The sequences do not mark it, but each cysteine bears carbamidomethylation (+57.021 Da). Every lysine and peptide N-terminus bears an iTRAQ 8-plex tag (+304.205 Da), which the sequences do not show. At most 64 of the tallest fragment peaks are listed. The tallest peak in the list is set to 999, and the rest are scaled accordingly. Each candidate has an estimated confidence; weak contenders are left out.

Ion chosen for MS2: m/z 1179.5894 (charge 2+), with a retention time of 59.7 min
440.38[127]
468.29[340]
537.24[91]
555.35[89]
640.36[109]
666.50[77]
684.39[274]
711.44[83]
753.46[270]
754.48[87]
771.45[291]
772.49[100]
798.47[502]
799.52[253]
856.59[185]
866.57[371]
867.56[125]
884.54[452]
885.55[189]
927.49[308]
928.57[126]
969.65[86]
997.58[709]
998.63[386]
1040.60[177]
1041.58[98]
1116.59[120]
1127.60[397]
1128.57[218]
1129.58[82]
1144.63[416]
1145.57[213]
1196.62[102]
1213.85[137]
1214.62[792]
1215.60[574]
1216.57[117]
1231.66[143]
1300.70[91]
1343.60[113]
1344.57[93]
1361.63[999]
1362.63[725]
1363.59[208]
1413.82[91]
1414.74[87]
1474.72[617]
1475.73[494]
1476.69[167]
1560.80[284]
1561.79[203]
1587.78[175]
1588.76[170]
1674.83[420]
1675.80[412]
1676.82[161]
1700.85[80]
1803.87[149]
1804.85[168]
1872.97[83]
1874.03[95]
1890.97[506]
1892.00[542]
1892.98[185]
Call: YSESLLFSSLESATYSNR
Probability: 99%
Other contenders: nothing close
Modifications: only the fixed ones; Chemical formula: C97[13C]7H160N25[15N]O36; Calculated mass: 2357.1694 Da; Mass error: -2.2 ppm; Intensity explained: 94%; Bonds covered: 13 of 17; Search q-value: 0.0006; Source protein: Mitochondrial import receptor subunit TOM34 (Tomm34, Q3KRD5); Measured neutral mass: 2357.164 Da
Ion assignments: 440.38: a1; 468.29: b1; 537.24: b2-H2O; 555.35: b2; 640.36: y5; 666.50: b3-H2O; 684.39: b3; 711.44: y6; 753.46: b4-H2O; 754.48: b4-H2O isotope; 771.45: b4; 772.49: b4 isotope; 798.47: y7; 799.52: y7 isotope; 856.59: a5; 866.57: b5-H2O; 867.56: b5-H2O isotope; 884.54: b5; 885.55: b5 isotope; 927.49: y8; 928.57: y8 isotope; 969.65: a6; 997.58: b6; 998.63: b6 isotope; 1040.60: y9; 1041.58: y9 isotope; 1116.59: a7; 1127.60: y10; 1128.57: y10 isotope; 1144.63: b7; 1145.57: b7 isotope; 1196.62: y11-H2O; 1214.62: y11; 1215.60: y11 isotope; 1231.66: b8; 1300.70: b9-H2O; 1343.60: y12-H2O; 1344.57: y12-H2O isotope; 1361.63: y12; 1362.63: y12 isotope; 1413.82: b10-H2O; 1414.74: b10-H2O isotope; 1474.72: y13; 1475.73: y13 isotope; 1560.80: b11; 1561.79: b11 isotope; 1587.78: y14; 1588.76: y14 isotope; 1674.83: y15; 1675.80: y15 isotope; 1700.85: b13-H2O; 1803.87: y16; 1804.85: y16 isotope; 1872.97: y17-H2O; 1874.03: y17-H2O isotope; 1890.97: y17; 1892.00: y17 isotope

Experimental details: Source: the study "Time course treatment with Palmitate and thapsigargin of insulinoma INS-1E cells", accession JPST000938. The origin of the sample is Rattus rattus. The sample: material: INS-1E insulinoma cells; strain: INS-1E. The enzyme used for digestion was trypsin. The fragmentation method was CID, and the measurements were made on LTQ Orbitrap Velos. MS2 resolution: low (0.5 m/z tolerance).